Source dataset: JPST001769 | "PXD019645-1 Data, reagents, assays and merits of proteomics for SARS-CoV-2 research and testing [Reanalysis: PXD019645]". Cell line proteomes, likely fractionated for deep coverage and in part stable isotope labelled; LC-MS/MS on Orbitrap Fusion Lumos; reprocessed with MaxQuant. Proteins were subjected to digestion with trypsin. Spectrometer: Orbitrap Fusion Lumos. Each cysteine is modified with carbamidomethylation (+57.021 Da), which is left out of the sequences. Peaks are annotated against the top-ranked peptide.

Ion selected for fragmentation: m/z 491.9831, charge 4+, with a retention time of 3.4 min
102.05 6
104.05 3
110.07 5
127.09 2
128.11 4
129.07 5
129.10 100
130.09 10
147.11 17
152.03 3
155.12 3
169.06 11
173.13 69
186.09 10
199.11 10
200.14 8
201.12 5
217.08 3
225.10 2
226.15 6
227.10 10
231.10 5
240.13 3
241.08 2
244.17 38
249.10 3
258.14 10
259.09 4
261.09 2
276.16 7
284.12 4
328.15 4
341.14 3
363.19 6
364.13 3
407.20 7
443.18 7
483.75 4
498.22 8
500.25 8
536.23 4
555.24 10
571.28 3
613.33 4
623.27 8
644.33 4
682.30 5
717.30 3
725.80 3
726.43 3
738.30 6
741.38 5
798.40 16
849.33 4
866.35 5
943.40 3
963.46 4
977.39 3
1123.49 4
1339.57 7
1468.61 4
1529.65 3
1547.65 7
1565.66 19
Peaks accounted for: y1+ +K 147.11, y2+ +E 276.16, y3+ +M 407.20, y4+ +E 536.23, y5+ +S 623.27, y6+ +D 738.30, y7+ +Q 866.35, y9+ +KE 1123.49, y11+ +TD 1339.57, y12+ +E 1468.61, y13+ +P 1565.66, b2+ +SL 201.12, y1-H2O+ 129.10, y1-NH3+ 130.09, y2-H2O+ 258.14, y7-NH3+ 849.33, y8-H2O+ 977.39, y12-H2O++ 725.80, y13-H2O+ 1547.65, a2+ 173.13, a3+ 244.17, internal-PE-CO 199.11, internal-AK 200.14, internal-TD 217.08, internal-KP 226.15, internal-PE 227.10, internal-ET 231.10, internal-EM 261.09, internal-PET 328.15, internal-PETD 443.18, imm E 102.05, imm M 104.05
Sequence: SLAKPETDKEQDSEMEK, probability 0.99
PTMs: none | Precursor mass error: -0.6 ppm | Share of listed intensity explained: 72% | Bonds covered: 12 of 16 | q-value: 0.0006 | Precursor neutral mass: 1963.903 Da | Order not shown by the fragments: S1-L2, A3-K4, T7-D8, K9-E10